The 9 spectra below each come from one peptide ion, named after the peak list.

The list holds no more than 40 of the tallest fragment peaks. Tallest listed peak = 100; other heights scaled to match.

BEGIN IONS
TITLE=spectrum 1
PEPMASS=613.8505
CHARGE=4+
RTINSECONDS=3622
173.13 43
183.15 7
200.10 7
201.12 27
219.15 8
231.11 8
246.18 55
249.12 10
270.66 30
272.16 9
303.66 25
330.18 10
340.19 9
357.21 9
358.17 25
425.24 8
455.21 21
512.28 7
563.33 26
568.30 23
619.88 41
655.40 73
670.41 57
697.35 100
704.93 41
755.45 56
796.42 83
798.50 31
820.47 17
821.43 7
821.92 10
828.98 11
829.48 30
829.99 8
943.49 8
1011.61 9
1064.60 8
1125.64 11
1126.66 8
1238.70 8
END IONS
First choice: GGKDPLEVFTVALNNVKPVVEVK
Confidence: very high, 99%
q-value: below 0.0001
Matched peaks: int(TV-CO) at 173.13, int(TV) at 201.12, int(FT-H2O) at 231.11, y2 at 246.18, int(FT) at 249.12, int(TVA) at 272.16, int(PLE) at 340.19, y3-H2O at 357.21, b4 at 358.17, int(PVVE) at 425.24, int(DPLE) at 455.21, y10^2 at 563.33, b6 at 568.30, y11^2 at 619.88, y12^2 at 655.40, y6 at 670.41, b7 at 697.35, y13^2 at 704.93, y14^2 at 755.45, b8 at 796.42, y7 at 798.50, y15-NH3^2 at 820.47, y15^2 at 828.98, b9 at 943.49, y9 at 1011.61, y10 at 1125.64

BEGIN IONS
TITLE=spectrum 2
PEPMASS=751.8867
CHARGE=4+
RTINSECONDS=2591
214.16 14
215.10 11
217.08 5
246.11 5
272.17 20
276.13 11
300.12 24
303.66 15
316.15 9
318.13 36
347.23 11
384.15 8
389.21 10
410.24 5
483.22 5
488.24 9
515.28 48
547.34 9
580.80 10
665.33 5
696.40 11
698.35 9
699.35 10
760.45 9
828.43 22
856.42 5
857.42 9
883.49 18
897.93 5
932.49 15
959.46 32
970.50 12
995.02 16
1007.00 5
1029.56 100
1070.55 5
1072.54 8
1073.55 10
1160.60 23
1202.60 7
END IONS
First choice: TTDVTGSIELPKDKEMVMPGDNVSITVK
Confidence: high, 90%
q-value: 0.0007
Matched peaks: int(DV) at 215.10, int(TD) at 217.08, int(TGS) at 246.11, b3-H2O at 300.12, int(TDV) at 316.15, b3 at 318.13, y3 at 347.23, int(PGDN) at 384.15, int(PGDNV) at 483.22, y10^2 at 515.28, y5 at 547.34, y11^2 at 580.80, y7 at 760.45, y9 at 932.49, y10 at 1029.56, y11 at 1160.60

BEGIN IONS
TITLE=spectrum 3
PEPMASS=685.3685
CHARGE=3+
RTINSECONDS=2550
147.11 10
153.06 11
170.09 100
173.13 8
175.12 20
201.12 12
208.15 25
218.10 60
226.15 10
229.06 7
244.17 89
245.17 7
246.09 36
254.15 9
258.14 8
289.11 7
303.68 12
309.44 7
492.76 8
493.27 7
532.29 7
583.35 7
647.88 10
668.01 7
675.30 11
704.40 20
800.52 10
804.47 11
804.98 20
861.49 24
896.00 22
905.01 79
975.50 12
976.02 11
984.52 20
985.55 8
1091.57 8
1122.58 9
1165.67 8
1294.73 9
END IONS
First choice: NMSNSLIEHEVIKTTLPK
Confidence: very high, 99%
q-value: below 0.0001
Matched peaks: y1 at 147.11, int(SL-CO) at 173.13, int(SL) at 201.12, a2 at 218.10, y2-H2O at 226.15, b2-NH3 at 229.06, y2 at 244.17, b2 at 246.09, int(SNS) at 289.11, int(LIEH) at 493.27, y10^2 at 583.35, y11^2 at 647.88, y12^2 at 704.40, y7 at 800.52, y14^2 at 804.47, y14^2 isotope at 804.98, y15^2 at 861.49, y16-H2O^2 at 896.00, y16^2 at 905.01, y10 at 1165.67, y11 at 1294.73

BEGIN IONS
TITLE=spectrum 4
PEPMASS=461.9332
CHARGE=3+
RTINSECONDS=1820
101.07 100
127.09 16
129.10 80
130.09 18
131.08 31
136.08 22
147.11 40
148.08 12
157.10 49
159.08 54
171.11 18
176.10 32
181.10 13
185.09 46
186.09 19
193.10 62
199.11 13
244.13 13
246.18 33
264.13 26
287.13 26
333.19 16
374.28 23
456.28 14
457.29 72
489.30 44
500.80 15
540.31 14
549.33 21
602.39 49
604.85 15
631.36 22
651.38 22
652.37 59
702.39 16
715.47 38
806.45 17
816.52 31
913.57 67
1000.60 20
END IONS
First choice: TGQPSPTLLDKVK
Confidence: very high, 99%
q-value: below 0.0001
Matched peaks: immonium Q at 101.07, y1-H2O at 129.10, y1-NH3 at 130.09, a2 at 131.08, y1 at 147.11, int(PS-CO) at 157.10, b2 at 159.08, int(PT-CO) at 171.11, int(PT-H2O) at 181.10, int(PS) at 185.09, int(GQ) at 186.09, int(PT) at 199.11, int(DK) at 244.13, y2 at 246.18, b3 at 287.13, y3 at 374.28, int(LDKV) at 456.28, y8^2 at 457.29, y4 at 489.30, y9^2 at 500.80, y10^2 at 549.33, y5 at 602.39, y11-NH3^2 at 604.85, y6 at 715.47, y7 at 816.52, y8 at 913.57, y9 at 1000.60

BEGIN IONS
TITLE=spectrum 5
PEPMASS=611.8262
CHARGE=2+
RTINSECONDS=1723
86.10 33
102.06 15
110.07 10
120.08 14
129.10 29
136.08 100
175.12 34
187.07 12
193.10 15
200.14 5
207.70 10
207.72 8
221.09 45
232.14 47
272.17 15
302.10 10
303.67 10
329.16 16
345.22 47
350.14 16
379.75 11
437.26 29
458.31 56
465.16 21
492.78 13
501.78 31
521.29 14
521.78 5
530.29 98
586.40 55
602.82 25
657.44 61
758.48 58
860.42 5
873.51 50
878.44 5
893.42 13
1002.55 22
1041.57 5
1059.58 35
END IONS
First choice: YGEDTAKIIGR
Confidence: very high, 99%
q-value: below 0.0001
Matched peaks: immonium L/I at 86.10, immonium E at 102.06, immonium Y at 136.08, y1 at 175.12, int(GE) at 187.07, a2 at 193.10, int(AK) at 200.14, b2 at 221.09, y2 at 232.14, int(GED) at 302.10, y3 at 345.22, b3 at 350.14, y7^2 at 379.75, y8^2 at 437.26, y4 at 458.31, b4 at 465.16, y9-H2O^2 at 492.78, y9^2 at 501.78, y10-H2O^2 at 521.29, y10-NH3^2 at 521.78, y10^2 at 530.29, y5 at 586.40, parent-H2O^2 at 602.82, y6 at 657.44, y7 at 758.48, b8-H2O at 860.42, y8 at 873.51, y9 at 1002.55, y10-H2O at 1041.57, y10 at 1059.58

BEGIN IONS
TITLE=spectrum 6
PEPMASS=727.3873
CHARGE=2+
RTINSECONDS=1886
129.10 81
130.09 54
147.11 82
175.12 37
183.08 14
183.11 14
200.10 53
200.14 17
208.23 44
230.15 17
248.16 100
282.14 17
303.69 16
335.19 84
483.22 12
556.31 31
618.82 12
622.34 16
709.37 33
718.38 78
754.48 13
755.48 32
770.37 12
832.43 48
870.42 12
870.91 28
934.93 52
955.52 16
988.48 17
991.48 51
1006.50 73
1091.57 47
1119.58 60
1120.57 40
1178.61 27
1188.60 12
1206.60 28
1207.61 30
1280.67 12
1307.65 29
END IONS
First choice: LNDRGYISSLSTK
Confidence: very high, 99%
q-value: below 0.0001
Matched peaks: y1-H2O at 129.10, y1-NH3 at 130.09, y1 at 147.11, a2 at 200.14, y2-H2O at 230.15, y2 at 248.16, y3 at 335.19, y10^2 at 556.31, y6 at 622.34, parent-H2O^2 at 718.38, b7 at 832.43, y9 at 955.52, b9-H2O at 988.48, b9 at 1006.50, b10 at 1119.58, a11 at 1178.61, b11-H2O at 1188.60, b11 at 1206.60, b11 isotope at 1207.61, b12 at 1307.65

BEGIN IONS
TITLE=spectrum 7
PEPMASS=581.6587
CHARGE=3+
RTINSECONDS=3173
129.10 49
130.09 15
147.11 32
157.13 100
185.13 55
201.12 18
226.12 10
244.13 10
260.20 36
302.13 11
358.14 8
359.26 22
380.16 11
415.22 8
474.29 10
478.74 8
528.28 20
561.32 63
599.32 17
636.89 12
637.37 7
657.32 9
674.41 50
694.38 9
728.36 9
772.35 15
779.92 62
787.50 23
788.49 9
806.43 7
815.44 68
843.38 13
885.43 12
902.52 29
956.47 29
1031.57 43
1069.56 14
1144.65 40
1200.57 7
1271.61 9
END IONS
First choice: IAGNLTDAAEIISVSLR
Confidence: high, 90%
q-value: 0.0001
Matched peaks: a2 at 157.13, b2 at 185.13, int(IS) at 201.12, y4 at 474.29, y5 at 561.32, y6 at 674.41, y13^2 at 694.38, y15^2 at 779.92, y7 at 787.50, y16-H2O^2 at 806.43, y16^2 at 815.44, b10 at 956.47, b11 at 1069.56

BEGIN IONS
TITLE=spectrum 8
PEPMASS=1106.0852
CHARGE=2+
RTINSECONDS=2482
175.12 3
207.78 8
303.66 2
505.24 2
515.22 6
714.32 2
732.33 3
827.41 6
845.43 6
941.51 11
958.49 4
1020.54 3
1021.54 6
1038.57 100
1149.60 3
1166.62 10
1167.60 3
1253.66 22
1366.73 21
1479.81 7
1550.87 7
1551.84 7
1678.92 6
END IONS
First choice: GGGPTYQAILSQPPGTVNGQIR
Confidence: high, 90%
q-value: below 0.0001
Matched peaks: y1 at 175.12, b6-H2O at 515.22, b8-H2O at 714.32, b8 at 732.33, b9-H2O at 827.41, b9 at 845.43, y9 at 941.51, b10 at 958.49, y19^2 at 1020.54, y10-NH3 at 1021.54, y10 at 1038.57, y11-NH3 at 1149.60, y11 at 1166.62, y12 at 1253.66, y13 at 1366.73, y14 at 1479.81, y15 at 1550.87, y16 at 1678.92

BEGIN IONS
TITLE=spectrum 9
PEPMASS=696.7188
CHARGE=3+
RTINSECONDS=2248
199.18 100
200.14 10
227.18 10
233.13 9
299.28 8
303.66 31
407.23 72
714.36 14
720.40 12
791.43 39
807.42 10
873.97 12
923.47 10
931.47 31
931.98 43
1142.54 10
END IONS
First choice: IIDDKELKDNLANAKPYK
Confidence: high, 90%
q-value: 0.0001
Matched peaks: a2 at 199.18, int(AK) at 200.14, b2 at 227.18, y3 at 407.23, b6 at 714.36, y6 at 720.40, y7 at 791.43, y15^2 at 873.97, y16^2 at 931.47, y16^2 isotope at 931.98

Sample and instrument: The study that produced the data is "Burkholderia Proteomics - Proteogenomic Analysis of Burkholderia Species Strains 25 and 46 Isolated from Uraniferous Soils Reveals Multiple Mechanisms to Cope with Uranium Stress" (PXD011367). Sample: Burkholderia sp. H5.7(2011). Two Burkholderia strains isolated from uranium-contaminated soil were grown in microcosms with or without uranyl nitrate to study how they cope with uranium stress. Cell proteomes from treated and untreated cultures at day 1, the time of maximum uranium depletion, were compared by label-free shotgun proteomics alongside genome sequencing. Cell pellets lysed in SDS buffer with freeze-thaw and bead beating; SDS-PAGE lanes cut into four sections, in-gel trypsin digestion; nanoLC C18 60 min gradient, Q Exactive HF data-dependent MS/MS; three technical replicates. Recorded for this sample: strain: SRS-46; genome: SAMN08567954; material: cells; treatment: uranyl nitrate; dose: 1000 µM uranium; time: 1 day; medium: 4 M medium with 0.04% yeast extract. The peptides come from proteins digested with trypsin.